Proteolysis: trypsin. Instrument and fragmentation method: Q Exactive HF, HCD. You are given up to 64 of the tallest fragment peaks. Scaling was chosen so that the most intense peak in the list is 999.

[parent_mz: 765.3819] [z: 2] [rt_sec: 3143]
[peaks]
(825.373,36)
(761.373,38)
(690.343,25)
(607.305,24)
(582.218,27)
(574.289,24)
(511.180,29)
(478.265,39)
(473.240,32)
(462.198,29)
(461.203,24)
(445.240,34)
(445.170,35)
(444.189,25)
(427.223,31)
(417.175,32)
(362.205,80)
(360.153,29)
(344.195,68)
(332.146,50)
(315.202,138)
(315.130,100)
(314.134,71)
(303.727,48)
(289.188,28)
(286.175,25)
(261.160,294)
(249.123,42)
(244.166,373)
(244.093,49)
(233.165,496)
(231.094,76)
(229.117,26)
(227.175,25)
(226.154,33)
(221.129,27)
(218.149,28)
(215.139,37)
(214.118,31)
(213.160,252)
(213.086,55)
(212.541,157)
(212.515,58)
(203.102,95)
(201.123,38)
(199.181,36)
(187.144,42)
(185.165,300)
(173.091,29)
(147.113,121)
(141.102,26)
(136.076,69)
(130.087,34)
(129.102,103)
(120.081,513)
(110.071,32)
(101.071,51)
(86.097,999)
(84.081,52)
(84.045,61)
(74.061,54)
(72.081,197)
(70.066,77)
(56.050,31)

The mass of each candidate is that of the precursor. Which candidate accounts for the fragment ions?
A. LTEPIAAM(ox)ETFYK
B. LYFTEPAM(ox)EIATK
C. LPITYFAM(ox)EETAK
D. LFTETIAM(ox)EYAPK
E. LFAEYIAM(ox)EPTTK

D; LFTETIAM(ox)EYAPK. Looking at matched b and y ions, we get 2 for A, 1 for B, 2 for C, 8 for D and 2 for E.

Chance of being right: 0.99
Assignments: 86.10 imm(L/I) | 120.08 imm(F) | 233.17 a(2) | 244.17 y(2) | 261.16 b(2) | 315.20 y(3) | 147.11 y(1) | 129.10 y(1)-H2O | 362.21 b(3) | 70.07 imm(P) | 314.13 internal TET-H2O | 136.08 imm(Y) | 344.20 b(3)-H2O | 84.05 imm(E-H2O) | 74.06 imm(T) | 84.08 imm(K-NH3) | 332.15 internal TET | 187.14 internal TI-CO | 249.12 internal FT | 478.27 y(4) | 215.14 internal TI | 825.37 y(7) | 130.09 y(1)-NH3 | 226.15 y(2)-H2O | 473.24 b(4)-H2O | 221.13 internal FT-CO | 286.18 internal TIA | 690.34 y(6)-CH4SO | 607.31 y(5) | 574.29 b(5)-H2O | 461.20 internal IAM(ox)E